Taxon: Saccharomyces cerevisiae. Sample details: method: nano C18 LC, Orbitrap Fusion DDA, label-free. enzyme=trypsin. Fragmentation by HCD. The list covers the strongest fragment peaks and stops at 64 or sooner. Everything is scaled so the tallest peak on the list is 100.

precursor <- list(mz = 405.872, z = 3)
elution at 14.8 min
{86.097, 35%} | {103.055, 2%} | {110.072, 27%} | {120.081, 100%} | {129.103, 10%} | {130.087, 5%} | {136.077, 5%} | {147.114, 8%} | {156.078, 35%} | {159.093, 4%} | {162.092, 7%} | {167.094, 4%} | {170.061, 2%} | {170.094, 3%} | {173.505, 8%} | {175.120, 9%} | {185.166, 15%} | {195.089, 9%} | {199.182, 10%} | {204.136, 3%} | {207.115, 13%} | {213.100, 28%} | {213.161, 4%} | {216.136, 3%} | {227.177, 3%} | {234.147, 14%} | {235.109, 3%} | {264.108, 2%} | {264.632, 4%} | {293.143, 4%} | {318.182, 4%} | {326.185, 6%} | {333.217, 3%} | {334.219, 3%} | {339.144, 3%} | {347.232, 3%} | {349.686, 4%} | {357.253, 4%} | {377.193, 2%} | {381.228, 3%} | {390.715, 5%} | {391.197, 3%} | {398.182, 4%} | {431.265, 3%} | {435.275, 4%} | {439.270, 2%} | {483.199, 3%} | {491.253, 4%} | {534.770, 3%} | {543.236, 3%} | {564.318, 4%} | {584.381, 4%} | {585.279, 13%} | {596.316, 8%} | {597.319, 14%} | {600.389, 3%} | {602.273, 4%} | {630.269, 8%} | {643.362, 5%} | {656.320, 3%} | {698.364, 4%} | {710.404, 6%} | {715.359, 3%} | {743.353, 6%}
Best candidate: FSGGSHGFLIGH, very strong, 99%
Modifications: none; From protein: Dihydroxy-acid dehydratase, mitochondrial (ILV3, P39522); Neutral mass: 1214.594 Da
Annotated peaks:
ion	m/z
immonium F	120.081
immonium L/I	86.097
y1	156.078
y2	213.100
immonium H	110.072
a2	207.115
int. LI-28	199.182
y2-18	195.089
b7	630.269
y3	326.185
y7^2	390.715
y6	643.362
int. GFL	318.182
y10^2	491.253
a7	602.273
y11^2	534.770
b2	235.109
int. LI	227.177
int. GGSH	339.144
y4	439.270